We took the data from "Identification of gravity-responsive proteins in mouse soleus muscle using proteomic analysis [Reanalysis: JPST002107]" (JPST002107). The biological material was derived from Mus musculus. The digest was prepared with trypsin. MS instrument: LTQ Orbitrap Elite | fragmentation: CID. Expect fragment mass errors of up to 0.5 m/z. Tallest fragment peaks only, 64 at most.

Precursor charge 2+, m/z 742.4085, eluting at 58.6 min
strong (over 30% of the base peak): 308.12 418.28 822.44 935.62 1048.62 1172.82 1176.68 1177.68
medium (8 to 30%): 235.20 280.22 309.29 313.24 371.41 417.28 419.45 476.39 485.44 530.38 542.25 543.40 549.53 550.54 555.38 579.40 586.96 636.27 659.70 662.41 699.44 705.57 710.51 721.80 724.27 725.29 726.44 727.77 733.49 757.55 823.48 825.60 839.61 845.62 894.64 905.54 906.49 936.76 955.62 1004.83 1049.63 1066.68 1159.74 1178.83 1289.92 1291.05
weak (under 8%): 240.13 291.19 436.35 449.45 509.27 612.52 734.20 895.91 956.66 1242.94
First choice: H[+57.0215]LQIIYEINQR, 0.55; else [+57.0215]-HLQIIYEINQR, 0.30
Assigned peaks (best match): a2 (280.22), b2-NH3 (291.19), b2 (308.12), y3 (417.28), b3-H2O (418.28), b3-H2O M+1 (419.45), b3 (436.35), y4 (530.38), b4 (549.53), b4 M+1 (550.54), b5 (662.41), parent-H2O²⁺ (733.49), y6 (822.44), y6 M+1 (823.48), b6 (825.60), y7 (935.62), y7 M+1 (936.76), y8 (1048.62), y9-NH3 (1159.74), y9 (1176.68), y9 M+1 (1177.68), y10 (1289.92), y10 M+1 (1291.05)